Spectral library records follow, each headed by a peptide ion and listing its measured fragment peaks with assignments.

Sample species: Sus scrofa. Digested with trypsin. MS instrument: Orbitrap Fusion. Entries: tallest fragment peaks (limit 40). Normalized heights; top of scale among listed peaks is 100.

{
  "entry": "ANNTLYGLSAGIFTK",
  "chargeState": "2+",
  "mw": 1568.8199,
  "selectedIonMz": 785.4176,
  "msms": [[147.1119,2,"y1+"],[173.4576,3],[173.4840,100],[186.0866,2,"b2+"],[215.1377,2],[221.1272,2],[248.1595,2,"y2+"],[249.1223,3],[300.1299,2,"b3+"],[344.1958,3],[366.1392,1],[383.1669,3,"b4-H2O+"],[384.1558,1],[395.2289,4,"y3+"],[401.1772,4,"b4+"],[451.2276,1],[463.2534,2],[475.2864,2],[479.2238,2],[496.2511,2,"b5-H2O+"],[497.2415,1],[514.2612,2,"b5+"],[554.8398,20],[565.3327,3,"y5+"],[574.3558,1],[605.3726,2],[636.3714,2,"y6+"],[643.2755,1],[723.4045,7,"y7+"],[836.4885,3,"y8+"],[849.4796,1],[893.5091,19,"y9+"],[962.5709,1],[1011.6199,5],[1056.5720,27,"y10+"],[1108.6718,23],[1169.6542,9,"y11+"],[1209.7228,4],[1270.7048,2,"y12+"],[1322.7902,2]]
}
How sure: 99%